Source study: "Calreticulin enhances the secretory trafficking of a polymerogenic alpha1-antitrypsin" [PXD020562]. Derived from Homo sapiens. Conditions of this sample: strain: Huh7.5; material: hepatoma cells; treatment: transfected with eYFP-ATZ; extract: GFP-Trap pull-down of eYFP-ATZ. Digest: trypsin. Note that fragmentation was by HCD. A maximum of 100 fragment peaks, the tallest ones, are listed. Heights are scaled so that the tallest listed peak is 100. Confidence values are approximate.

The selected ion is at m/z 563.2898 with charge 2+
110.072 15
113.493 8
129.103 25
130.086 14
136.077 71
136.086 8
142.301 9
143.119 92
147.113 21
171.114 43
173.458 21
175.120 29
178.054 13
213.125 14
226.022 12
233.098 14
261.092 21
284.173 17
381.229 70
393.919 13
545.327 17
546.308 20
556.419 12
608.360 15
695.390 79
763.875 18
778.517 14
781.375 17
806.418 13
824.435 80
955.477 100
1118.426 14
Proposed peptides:
* AVMESINPHK [0.99]
Mods: none
Molecular formula: C48H80N14O15S
Calculated mass: 1124.5648 Da
Mass error: +0.2 ppm
Bond coverage: 7 of 9
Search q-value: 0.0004
Neutral mass: 1124.565 Da
Ions assigned: {"Imm-H": 110.072, "y1-H2O": 129.103, "y1-NH3": 130.086, "a2": 143.119, "y1": 147.113, "b2": 171.114, "internal-ME-CO": 233.098, "internal-ME": 261.092, "y2": 284.173, "y3": 381.229, "y5": 608.360, "y6": 695.390, "y7-H2O": 806.418, "y7": 824.435, "y8": 955.477}